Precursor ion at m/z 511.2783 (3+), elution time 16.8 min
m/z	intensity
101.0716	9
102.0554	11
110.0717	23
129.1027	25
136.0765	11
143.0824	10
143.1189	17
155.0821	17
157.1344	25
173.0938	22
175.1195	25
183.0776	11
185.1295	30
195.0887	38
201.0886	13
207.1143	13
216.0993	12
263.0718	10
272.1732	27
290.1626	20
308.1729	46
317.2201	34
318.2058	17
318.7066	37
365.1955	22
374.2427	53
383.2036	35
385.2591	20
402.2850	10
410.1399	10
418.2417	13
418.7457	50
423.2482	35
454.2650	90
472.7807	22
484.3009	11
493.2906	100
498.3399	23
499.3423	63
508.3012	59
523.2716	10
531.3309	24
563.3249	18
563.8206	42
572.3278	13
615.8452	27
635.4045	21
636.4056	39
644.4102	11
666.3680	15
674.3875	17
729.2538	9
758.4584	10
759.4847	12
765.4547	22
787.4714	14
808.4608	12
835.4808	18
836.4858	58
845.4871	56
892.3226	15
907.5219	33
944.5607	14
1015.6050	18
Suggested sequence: EATSQAVSNIEKVR (confident)
PTMs: none
Molecular formula: C63H110N20O24
Error: +8.4 ppm
Share of listed intensity explained: 30%
Cleavages seen: 11 of 13
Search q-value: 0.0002
Source protein: Methyl-accepting chemotaxis protein (C3Y92_15745, A0A4P6HPI9)
Stretches of unproven order: E1-A2, K12-V13
Interpreted peaks: 175.12 = y1, 402.29 = y3, 531.33 = y4, 644.41 = y5, 758.46 = y6, 845.49 = y7, 423.25 = y7++, 944.56 = y8, 472.78 = y8++, 1015.61 = y9, 508.30 = y9++, 572.33 = y10++, 615.85 = y11++, 666.37 = y12++, 201.09 = b2, 385.26 = y3-NH3, 563.32 = y10-H2O++, 563.82 = y10-NH3++, 183.08 = b2-H2O, 102.06 = a1, 173.09 = a2, 101.07 = immonium Q

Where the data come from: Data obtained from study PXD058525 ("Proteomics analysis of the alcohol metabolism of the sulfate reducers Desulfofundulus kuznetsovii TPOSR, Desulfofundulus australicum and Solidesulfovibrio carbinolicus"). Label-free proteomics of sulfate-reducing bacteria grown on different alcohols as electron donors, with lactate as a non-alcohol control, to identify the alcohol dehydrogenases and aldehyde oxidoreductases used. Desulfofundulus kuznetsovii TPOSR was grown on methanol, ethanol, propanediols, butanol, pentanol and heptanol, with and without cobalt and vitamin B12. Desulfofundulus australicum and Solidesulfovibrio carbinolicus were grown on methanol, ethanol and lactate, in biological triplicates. Conditions of this sample: material: cells; genotype: wild type; treatment: electron donor: ethanol; dose: 20 mM; medium: sulfate basal medium with cobalt and vitamin B12; time: mid-exponential phase. The digesting enzyme was trypsin. Run on Orbitrap Exploris 480, fragmented with HCD.